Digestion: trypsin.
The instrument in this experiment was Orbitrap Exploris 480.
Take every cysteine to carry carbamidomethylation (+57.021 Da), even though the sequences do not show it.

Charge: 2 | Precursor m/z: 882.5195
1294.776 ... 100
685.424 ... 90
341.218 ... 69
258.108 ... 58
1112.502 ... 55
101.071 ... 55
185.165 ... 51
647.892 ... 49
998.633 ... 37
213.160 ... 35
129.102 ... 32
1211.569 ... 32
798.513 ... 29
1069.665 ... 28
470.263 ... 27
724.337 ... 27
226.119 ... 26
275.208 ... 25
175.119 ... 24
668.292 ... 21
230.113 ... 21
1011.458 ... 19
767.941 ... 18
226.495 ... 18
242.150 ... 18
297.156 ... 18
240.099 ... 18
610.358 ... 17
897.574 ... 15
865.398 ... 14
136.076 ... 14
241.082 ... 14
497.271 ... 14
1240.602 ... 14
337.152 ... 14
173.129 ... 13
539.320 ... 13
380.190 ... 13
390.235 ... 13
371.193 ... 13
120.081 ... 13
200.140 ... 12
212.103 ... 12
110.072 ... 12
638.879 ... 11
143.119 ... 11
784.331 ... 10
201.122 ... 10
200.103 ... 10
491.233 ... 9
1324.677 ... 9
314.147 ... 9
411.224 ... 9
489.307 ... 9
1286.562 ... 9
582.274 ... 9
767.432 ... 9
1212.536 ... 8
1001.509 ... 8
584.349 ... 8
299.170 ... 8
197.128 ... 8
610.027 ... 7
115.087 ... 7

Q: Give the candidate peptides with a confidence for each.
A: VIQEPQATVLPVVDKK 0.99

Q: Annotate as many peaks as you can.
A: {"101.071": "Q immonium", "129.102": "y1-H2O", "173.129": "internal TV-CO", "185.165": "a2", "197.128": "internal PV", "200.103": "internal QA", "201.122": "internal TV", "213.160": "b2", "226.119": "internal PQ", "230.113": "internal QE-CO", "240.099": "internal QE-H2O", "242.150": "internal IQ", "258.108": "internal QE", "275.208": "y2", "297.156": "internal PQA", "341.218": "b3", "371.193": "internal IQE", "390.235": "y3", "411.224": "internal PVVD", "470.263": "b4", "489.307": "y4", "497.271": "internal PQATV", "539.320": "internal PVVDK", "610.358": "internal PQATVL", "638.879": "y12-H2O^2+", "647.892": "y12^2+", "685.424": "y6", "767.432": "y14-H2O^2+", "798.513": "y7", "897.574": "y8", "998.633": "y9", "1069.665": "y10", "1294.776": "y12"}

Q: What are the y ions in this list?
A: y2, y3, y4, y6, y7, y8, y9, y10 and y12.

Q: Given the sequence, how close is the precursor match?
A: Theoretical m/z = 882.5169, thus error = +2.9 ppm.